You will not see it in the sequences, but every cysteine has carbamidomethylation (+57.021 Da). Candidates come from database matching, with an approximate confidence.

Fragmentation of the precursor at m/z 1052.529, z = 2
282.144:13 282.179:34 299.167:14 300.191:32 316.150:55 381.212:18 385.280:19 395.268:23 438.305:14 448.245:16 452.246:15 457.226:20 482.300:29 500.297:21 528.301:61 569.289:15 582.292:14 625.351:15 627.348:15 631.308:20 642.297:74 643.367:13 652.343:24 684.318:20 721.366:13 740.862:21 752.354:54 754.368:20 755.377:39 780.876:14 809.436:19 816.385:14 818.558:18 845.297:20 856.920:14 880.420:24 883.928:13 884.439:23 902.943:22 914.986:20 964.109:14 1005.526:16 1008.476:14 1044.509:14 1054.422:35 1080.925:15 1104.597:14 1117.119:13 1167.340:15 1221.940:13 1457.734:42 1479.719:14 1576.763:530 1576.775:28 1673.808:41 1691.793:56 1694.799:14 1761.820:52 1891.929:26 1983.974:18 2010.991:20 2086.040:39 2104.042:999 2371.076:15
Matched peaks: internal PPS 282.144, b3-H2O 282.179, b3 300.191, internal SID 316.150, y3 381.212, b4-H2O 395.268, y4 452.246, b5 528.301, internal PPSSTV 569.289, b6 625.351, y7 752.354, b8 809.436, y8 880.420, y17^2 902.943, y9 1008.476, y14 1479.719, y15 1576.763, y16-H2O 1673.808, y16 1691.793, y18 1891.929
Candidate sequences:
- VISIDPPSSTVQQGQDASFK | 0.99
Monoisotopic mass: 2103.0484 Da
Share of listed intensity explained: 36%
Bonds covered: 11 of 19
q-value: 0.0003
Cleavage: one end was not made by the enzyme

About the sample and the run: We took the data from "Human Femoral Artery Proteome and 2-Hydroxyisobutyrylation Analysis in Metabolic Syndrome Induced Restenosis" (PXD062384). Sample source (organism): Homo sapiens. The enzyme used for digestion was trypsin. Mass spectrometer: timsTOF Pro. Where isotope peaks gave a fragment's charge, it was converted to its singly charged m/z.